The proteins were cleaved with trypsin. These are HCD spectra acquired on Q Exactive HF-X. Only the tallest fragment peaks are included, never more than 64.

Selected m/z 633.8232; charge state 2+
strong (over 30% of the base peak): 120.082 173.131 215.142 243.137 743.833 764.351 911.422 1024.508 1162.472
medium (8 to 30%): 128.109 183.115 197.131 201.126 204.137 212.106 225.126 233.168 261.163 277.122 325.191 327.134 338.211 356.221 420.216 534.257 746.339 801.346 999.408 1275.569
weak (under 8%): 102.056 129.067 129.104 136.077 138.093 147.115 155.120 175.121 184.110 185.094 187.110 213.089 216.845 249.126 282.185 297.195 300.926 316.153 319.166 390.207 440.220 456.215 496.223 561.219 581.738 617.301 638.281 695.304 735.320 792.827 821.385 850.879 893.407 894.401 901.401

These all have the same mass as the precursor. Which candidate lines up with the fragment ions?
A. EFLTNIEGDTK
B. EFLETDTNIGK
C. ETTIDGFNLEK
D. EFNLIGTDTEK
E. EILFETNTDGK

The peptide is EILFETNTDGK (E). Ion types: b and y; matched: 4 for A, 5 for B, 2 for C, 2 for D and 11 for E.

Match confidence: 99%
Explained peaks: 147.115 is y1, 204.137 is y2, 319.166 is y3, 420.216 is y4, 534.257 is y5, 764.351 is y7, 911.422 is y8, 456.215 is y8^2+, 1024.508 is y9, 243.137 is b2, 356.221 is b3, 129.104 is y1-H2O, 187.110 is y2-NH3, 617.301 is y6-H2O, 746.339 is y7-H2O, 893.407 is y8-H2O, 894.401 is y8-NH3, 225.126 is b2-H2O, 338.211 is b3-H2O, 102.056 is a1, 215.142 is a2, 233.168 is internal LF-CO, 249.126 is internal FE-CO, 261.163 is internal LF, 277.122 is internal FE, 390.207 is internal LFE, 120.082 is imm F